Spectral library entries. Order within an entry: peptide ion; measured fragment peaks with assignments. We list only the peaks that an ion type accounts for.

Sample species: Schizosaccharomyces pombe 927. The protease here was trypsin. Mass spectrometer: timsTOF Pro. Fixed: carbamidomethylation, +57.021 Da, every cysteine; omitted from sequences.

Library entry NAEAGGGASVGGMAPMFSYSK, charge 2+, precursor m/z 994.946
315.132 17 b3
386.167 18 b4
397.206 23 y3
484.239 26 y4
600.275 19 a8
611.245 24 b8-NH3
628.270 51 b8
631.317 13 y5
697.287 31 b9-H2O
715.305 24 b9
796.353 56 b10-H2O
814.357 23 b10
859.403 100 y7
871.382 30 b11
930.448 20 y8
986.433 16 precursor-NH3^2+
1059.457 17 b13
1130.492 29 b14
1175.524 81 y11
1674.753 21 y18
1803.801 32 y19
1988.880 77 precursor
Confidence in the match: 99%

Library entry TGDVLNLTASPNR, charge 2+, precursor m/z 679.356
274.104 33 b3
345.177 16 a4
355.156 5 b4-H2O
373.174 11 b4
386.216 10 y3
456.222 5 y4-NH3
458.262 10 a5
473.250 31 y4
486.256 28 b5
544.278 36 y5
583.272 14 b6-NH3
600.300 18 b6
627.317 7 y6-H2O
645.330 89 y6
670.844 7 precursor-NH3^2+
696.357 18 b7-NH3
713.376 8 b7
758.417 60 y7
855.442 7 y8-NH3
872.459 100 y8
968.514 7 y9-NH3
985.541 23 y9
Confidence in the match: 99%

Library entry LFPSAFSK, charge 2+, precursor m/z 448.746
233.162 2 a2
234.145 5 y2
238.117 6 int PSA-H2O
256.127 10 int PSA
261.156 3 b2
306.145 2 int SAF
332.162 2 int FPS
363.199 4 y3-H2O
381.212 27 y3
403.198 13 int FPSA
434.241 3 y4-H2O
452.249 13 y4
490.227 4 int PSAFS
521.273 6 y5-H2O
539.282 47 y5
618.327 8 y6-H2O
636.335 100 y6
783.403 4 y7
Confidence in the match: 99%

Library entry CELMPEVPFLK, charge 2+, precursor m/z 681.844
375.166 12 a3
403.160 39 b3
457.214 8 int MPEV
504.317 100 y4
516.186 7 b4-H2O
603.383 12 y5
732.432 11 y6
829.484 79 y7
960.526 6 y8
1073.604 8 y9
Confidence in the match: 99%

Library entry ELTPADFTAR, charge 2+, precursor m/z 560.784
215.140 3 a2
344.181 4 b3
494.273 11 y4
609.297 26 y5
680.334 31 y6
777.387 100 y7
878.437 18 y8
Confidence in the match: 99%